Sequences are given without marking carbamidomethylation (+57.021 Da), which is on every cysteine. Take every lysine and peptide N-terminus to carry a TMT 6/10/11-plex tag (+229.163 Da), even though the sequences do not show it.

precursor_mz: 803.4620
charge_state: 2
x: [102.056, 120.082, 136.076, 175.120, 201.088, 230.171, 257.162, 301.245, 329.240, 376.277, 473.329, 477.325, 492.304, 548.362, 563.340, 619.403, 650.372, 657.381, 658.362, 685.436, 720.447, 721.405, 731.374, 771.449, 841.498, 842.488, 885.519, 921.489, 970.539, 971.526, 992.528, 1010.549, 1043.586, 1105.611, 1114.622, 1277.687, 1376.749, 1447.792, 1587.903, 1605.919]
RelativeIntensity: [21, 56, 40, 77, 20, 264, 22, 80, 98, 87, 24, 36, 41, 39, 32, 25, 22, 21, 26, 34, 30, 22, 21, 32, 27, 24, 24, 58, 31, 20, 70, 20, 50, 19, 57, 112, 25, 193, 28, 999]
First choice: VYASAAEALAGVVR (confident, 99%)
Mods: only the fixed ones | Matched intensity: 73% | Protein: CoA transferase subunit A (H16_A1331, Q0KC00) | Location: 4-17 | Protein's organism: Cupriavidus necator | Neutral mass: 1604.909 Da | Residues the ladder does not order: A6-E7, A10-V13
Assignments:
| m/z | ion |
|---|---|
| 175.120 | y1 |
| 685.436 | y7 |
| 885.519 | y9 |
| 1043.586 | y11 |
| 1114.622 | y12 |
| 1277.687 | y13 |
| 329.240 | b1 |
| 492.304 | b2 |
| 563.340 | b3 |
| 650.372 | b4 |
| 721.405 | b5 |
| 921.489 | b7 |
| 992.528 | b8 |
| 1105.611 | b9 |
| 257.162 | y2-NH3 |
| 301.245 | a1 |
| 1605.919 | parent |
| 102.056 | imm. E |
| 136.076 | imm. Y |
| 230.171 | intact tag |

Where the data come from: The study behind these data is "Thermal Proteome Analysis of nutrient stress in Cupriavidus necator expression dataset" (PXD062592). The analysed material came from Cupriavidus necator H16. Experimental condition: strain: H16; material: cells. Protein digestion was performed with trypsin. For these measurements the instrument was Q Exactive. Where isotope peaks gave a fragment's charge, it was converted to its singly charged m/z.